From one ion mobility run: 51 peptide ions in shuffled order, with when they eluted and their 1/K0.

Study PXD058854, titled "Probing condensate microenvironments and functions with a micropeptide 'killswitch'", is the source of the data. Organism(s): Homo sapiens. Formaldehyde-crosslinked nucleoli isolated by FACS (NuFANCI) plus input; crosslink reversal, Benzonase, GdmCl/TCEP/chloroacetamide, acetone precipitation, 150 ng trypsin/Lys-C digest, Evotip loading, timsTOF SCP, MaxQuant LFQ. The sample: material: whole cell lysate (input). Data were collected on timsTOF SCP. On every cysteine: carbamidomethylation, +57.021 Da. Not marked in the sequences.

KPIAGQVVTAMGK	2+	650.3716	23.5	0.957
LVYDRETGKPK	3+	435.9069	12.2	0.770
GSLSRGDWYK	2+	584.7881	20.0	0.911
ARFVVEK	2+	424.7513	15.0	0.784
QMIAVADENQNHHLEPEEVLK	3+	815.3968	32.5	1.029
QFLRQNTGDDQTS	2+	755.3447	16.6	0.999
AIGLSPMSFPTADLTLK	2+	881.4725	54.4	1.132
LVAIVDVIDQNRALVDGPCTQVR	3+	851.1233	49.7	0.966
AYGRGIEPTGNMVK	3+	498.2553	21.0	0.777
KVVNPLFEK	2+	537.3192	26.0	0.876
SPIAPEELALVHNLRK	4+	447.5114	37.2	0.728
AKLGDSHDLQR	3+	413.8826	12.1	0.714
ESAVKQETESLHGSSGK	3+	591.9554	12.7	0.873
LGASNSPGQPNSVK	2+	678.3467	13.9	0.941
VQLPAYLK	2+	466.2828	34.2	0.867
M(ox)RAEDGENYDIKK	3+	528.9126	12.0	0.796
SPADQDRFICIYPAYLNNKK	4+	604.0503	38.6	0.845
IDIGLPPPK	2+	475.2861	33.6	0.813
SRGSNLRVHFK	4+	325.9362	13.9	0.670
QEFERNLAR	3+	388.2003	15.5	0.705
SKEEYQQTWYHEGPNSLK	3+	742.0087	24.9	0.899
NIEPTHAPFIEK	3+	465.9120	27.8	0.828
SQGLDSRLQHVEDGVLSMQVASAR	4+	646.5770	41.6	0.901
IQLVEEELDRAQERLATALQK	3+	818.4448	49.0	1.042
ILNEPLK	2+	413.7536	22.2	0.759
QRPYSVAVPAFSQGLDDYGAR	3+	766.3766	40.4	0.901
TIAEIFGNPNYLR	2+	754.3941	45.5	1.018
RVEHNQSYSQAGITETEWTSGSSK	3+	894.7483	23.6	0.974
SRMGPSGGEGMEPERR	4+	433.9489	13.3	0.757
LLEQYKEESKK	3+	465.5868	13.8	0.734
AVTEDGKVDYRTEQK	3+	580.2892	13.0	0.844
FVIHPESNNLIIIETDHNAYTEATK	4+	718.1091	41.2	1.010
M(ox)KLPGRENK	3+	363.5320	12.4	0.713
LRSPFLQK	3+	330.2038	23.9	0.664
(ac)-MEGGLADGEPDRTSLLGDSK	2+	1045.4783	38.2	1.211
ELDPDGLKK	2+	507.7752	16.4	0.839
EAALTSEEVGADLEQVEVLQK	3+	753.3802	46.0	0.987
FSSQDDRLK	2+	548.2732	13.3	0.879
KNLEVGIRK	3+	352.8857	13.7	0.669
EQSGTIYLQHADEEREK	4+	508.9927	18.3	0.791
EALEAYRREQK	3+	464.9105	12.7	0.731
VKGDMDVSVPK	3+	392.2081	19.9	0.756
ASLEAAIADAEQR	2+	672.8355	34.9	0.979
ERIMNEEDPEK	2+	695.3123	14.2	0.940
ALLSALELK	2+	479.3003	42.9	0.838
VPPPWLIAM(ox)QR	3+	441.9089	40.8	0.752
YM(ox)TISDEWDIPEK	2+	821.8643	37.2	1.044
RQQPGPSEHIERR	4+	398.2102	11.0	0.713
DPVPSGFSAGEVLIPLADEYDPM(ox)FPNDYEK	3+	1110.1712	60.7	1.083
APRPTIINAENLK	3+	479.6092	27.0	0.815
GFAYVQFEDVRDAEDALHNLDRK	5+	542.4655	46.4	0.786